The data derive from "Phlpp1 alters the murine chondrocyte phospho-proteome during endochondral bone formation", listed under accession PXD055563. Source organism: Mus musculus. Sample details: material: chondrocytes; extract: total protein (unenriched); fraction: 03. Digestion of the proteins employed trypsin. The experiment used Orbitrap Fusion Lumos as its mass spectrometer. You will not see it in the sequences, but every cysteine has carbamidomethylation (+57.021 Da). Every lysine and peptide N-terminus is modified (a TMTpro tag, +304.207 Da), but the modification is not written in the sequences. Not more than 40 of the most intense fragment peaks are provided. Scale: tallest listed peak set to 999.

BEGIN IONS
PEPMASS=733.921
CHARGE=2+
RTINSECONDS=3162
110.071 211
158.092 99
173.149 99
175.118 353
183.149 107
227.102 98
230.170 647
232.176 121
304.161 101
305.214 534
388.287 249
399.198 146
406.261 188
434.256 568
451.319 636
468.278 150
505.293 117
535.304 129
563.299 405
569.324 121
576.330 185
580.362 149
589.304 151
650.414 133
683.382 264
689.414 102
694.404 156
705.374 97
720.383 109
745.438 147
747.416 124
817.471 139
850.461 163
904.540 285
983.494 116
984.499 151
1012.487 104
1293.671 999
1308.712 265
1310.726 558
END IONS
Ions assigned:
451.32 → y1 +K
580.36 → y2 +E
694.40 → y3 +N
904.54 → y5 +PL
434.26 → b1 +E
563.30 → b2 +E
406.26 → a1
535.30 → a2
305.21 → cleaved tag
Top hit: EEPLNEK
Match confidence: secure, 99%
Mods: only the fixed ones
Molecular formula: C52[13C]14H109N11[15N]4O21
Calculated mass: 1465.8274 Da
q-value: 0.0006
Measured neutral mass: 1465.827 Da
Order taken from the database: P3-L4